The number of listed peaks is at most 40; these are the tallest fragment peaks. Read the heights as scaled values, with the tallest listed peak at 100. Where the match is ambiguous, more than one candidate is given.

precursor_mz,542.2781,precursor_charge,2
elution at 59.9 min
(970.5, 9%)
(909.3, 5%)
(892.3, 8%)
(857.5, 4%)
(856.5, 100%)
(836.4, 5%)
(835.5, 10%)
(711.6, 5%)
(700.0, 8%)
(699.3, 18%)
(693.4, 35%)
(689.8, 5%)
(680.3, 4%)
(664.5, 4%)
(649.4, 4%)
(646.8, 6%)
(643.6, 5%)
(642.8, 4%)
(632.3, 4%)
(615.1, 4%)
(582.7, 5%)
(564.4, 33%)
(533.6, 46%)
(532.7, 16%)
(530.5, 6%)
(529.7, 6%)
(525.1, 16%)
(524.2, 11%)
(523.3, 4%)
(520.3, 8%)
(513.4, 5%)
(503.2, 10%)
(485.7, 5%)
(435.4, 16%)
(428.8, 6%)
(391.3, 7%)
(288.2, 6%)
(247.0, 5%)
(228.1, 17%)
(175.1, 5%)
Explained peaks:
  175.1 y1 +R
  288.2 y2 +L
  435.4 y3 +F
  564.4 y4 +E
  693.4 y5 +E
  856.5 y6 +Y
  428.8 y6 2+
  970.5 y7 +N
  485.7 y7 2+
  228.1 b2 +LN
  391.3 b3 +Y
  520.3 b4 +E
  649.4 b5 +E
  503.2 b4-NH3
  632.3 b5-NH3
  533.6 p-H2O 2+
  857.5 y6 13C
Rank 1: LNYEEFLR
ID confidence: confident
Close rivals: nothing close
Chemical formula: C50H74N12O15; Share of listed intensity explained: 66%; Backbone bonds with an ion: 7 of 7; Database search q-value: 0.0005; Observed mass: 1082.542 Da; Residues the ladder does not order: none

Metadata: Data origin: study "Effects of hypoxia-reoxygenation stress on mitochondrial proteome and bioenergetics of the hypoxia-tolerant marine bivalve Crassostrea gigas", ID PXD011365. The biological material was derived from Magallana gigas. Sample details: material: gill mitochondria. The proteins underwent trypsin digestion. The experiment used CID for fragmentation. Fragment m/z values are accurate only to about 0.5.